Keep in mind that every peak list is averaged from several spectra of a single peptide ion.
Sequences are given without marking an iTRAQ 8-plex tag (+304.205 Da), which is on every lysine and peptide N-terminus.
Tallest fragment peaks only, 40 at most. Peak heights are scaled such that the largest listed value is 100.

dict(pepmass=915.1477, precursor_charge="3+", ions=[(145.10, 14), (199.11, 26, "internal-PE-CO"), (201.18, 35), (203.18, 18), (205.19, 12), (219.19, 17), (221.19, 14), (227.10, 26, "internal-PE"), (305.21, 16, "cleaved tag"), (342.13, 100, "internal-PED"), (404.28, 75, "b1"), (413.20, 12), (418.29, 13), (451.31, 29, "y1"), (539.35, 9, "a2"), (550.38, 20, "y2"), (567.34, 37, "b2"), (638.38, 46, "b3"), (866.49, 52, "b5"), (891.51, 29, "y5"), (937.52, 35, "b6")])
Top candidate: VYALDAVFDNPEDVPEDVK
ID confidence: very likely
Chemical formula: C110[13C]14H191N27[15N]2O40; Explained intensity: 79%; Backbone bonds with an ion: 8 of 18; From protein: Enoyl-[acyl-carrier-protein] reductase [NADH], chloroplastic (MOD1, Q9SLA8); Taxon: Arabidopsis thaliana

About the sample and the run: Source species: Arabidopsis thaliana. The spectra were recorded with HCD fragmentation.